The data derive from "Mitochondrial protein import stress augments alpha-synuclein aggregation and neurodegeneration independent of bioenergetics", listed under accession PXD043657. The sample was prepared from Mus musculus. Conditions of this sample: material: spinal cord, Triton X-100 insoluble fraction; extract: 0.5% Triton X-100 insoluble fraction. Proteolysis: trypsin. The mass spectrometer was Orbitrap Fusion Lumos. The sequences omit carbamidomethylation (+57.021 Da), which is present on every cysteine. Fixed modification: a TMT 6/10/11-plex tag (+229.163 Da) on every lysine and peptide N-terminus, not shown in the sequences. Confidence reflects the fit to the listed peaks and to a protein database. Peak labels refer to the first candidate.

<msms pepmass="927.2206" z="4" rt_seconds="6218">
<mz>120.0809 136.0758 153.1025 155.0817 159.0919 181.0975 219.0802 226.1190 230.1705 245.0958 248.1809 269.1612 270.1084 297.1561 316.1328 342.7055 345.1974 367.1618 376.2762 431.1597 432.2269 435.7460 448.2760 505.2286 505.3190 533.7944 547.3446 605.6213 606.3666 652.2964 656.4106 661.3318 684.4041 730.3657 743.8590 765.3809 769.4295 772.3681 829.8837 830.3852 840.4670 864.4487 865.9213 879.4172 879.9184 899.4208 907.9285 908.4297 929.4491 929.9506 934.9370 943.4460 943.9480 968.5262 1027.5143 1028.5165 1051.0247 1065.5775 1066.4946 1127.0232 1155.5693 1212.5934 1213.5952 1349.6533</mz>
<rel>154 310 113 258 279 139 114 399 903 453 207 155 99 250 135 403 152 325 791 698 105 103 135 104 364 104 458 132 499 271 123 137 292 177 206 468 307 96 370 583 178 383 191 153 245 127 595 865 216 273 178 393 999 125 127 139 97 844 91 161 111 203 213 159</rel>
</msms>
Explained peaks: y1 at 376.28, y2 at 505.32, y3 at 606.37, y4 at 769.43, y5 at 840.47, y7 at 968.53, y8 at 1065.58, b1 at 345.20, b2 at 505.23, b3 at 652.30, b4 at 765.38, b5 at 864.45, b6 at 1027.51, b7 at 1155.57, b8 at 1212.59, b9 at 1349.65, b10++ at 743.86, b11++ at 772.37, b12++ at 829.88, b13++ at 879.42, b14++ at 907.93, b14+++ at 605.62, b15++ at 943.45, b14-NH3++ at 899.42, b15-NH3++ at 934.94, PG internal at 155.08, M[Oxidation]A internal at 219.08, GAP internal at 226.12, PM[Oxidation] internal at 245.10, PGAA internal at 297.16, APM[Oxidation] internal at 316.13, PM[Oxidation]AD internal at 431.16, immonium F at 120.08, immonium Y at 136.08, cleaved tag at 230.17, b12++ iso1 at 830.39, b13++ iso1 at 879.92, b14++ iso1 at 908.43, b6 iso1 at 1028.52, b8 iso1 at 1213.60
Assignment: DCFIVYQGHHGDVGAPM[Oxidation]ADVILPGAAYTEK
Chance of being right: 99%
Mods: oxidation on M17
Molecular formula: C160[13C]8H255N39[15N]2O49S2
Share of listed intensity explained: 71%
Bonds covered: 22 of 29
Organism: Mus musculus
Observed mass: 3704.853 Da
Order not fixed by the main ion series: P16-L22, G24-A25